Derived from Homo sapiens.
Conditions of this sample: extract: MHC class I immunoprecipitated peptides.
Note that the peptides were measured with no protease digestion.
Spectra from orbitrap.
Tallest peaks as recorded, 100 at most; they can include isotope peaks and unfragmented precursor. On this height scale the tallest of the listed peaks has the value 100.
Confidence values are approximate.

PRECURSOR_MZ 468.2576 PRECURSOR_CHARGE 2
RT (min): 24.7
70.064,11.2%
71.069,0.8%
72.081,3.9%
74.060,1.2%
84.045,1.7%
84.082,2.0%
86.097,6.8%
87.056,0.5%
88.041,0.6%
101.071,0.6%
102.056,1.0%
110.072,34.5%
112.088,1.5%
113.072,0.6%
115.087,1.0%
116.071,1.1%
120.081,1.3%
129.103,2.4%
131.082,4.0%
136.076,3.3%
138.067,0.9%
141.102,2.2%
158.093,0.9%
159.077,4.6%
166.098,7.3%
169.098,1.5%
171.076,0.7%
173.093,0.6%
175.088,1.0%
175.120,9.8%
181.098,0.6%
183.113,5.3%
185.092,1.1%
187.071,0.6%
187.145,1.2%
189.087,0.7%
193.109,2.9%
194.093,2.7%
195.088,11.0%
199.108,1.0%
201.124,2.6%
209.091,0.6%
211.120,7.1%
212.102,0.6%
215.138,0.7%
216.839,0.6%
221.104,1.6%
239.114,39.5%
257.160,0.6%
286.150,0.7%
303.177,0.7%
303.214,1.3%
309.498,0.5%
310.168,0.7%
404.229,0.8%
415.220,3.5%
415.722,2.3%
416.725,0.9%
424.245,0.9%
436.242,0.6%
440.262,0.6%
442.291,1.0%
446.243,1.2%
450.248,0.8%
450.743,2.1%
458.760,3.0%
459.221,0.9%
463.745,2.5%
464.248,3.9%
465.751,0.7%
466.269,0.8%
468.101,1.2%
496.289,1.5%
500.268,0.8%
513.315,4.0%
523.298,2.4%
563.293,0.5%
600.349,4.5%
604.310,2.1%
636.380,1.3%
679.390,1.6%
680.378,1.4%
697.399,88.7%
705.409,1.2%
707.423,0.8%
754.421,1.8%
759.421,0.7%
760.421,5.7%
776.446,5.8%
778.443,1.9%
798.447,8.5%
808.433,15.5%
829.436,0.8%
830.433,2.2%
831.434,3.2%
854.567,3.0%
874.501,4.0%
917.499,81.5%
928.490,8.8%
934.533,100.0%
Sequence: HTPSPIAGR (0.99)
Chemical formula: C40H66N14O12
Mass error: +2.3 ppm
Matched intensity: 40%
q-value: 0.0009
Taxon: Homo sapiens
Fragment annotation: imm. P 70.06, imm. P isotope 71.07, imm. T 74.06, imm. L/I 86.10, imm. H 110.07, imm. R-NH3 112.09, y1-NH3 158.09, y1 175.12, int(TP-H2O) 181.10, int(PS) 185.09, int(TP) 199.11, a2 211.12, b4++ 212.10, b2-H2O 221.10, b2 239.11, y5++ 257.16, y3-NH3 286.15, y3 303.18, int(PSPIA) 466.27, y5-NH3 496.29, y5 513.32, y6 600.35, y7-H2O 679.39, y7-NH3 680.38, y7 697.40, y8 798.45